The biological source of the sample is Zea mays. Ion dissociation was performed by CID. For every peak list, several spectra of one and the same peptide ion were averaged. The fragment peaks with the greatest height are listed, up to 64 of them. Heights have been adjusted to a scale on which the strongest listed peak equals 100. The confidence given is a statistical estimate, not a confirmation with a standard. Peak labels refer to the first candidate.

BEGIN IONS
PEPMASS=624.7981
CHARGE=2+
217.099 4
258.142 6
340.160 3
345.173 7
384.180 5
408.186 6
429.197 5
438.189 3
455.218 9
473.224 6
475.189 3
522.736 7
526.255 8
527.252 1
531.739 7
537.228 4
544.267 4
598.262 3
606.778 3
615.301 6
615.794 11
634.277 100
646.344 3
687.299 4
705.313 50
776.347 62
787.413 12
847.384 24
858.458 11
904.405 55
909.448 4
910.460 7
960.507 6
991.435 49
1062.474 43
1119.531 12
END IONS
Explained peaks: [(408.19, "y3"), (537.23, "y4"), (634.28, "y5"), (705.31, "y6"), (776.35, "y7"), (847.38, "y8"), (904.41, "y9"), (991.44, "y10"), (1062.47, "y11"), (531.74, "y11++"), (258.14, "b3"), (345.17, "b4"), (473.22, "b6"), (544.27, "b7"), (615.30, "b8"), (687.30, "y6-H2O"), (522.74, "y11-H2O++"), (384.18, "b5-H2O"), (455.22, "b6-H2O"), (526.26, "b7-H2O"), (527.25, "b7-H2O iso1")]
Sequence: SVASGAAAPEC(cam)TK [99%]
PTMs: carbamidomethylation on C11; Chemical formula: C50H85N15O20S; Calculated monoisotopic mass: 1247.5816 Da; Explained intensity: 83%; Order taken from the database: S1-V2, C11-K13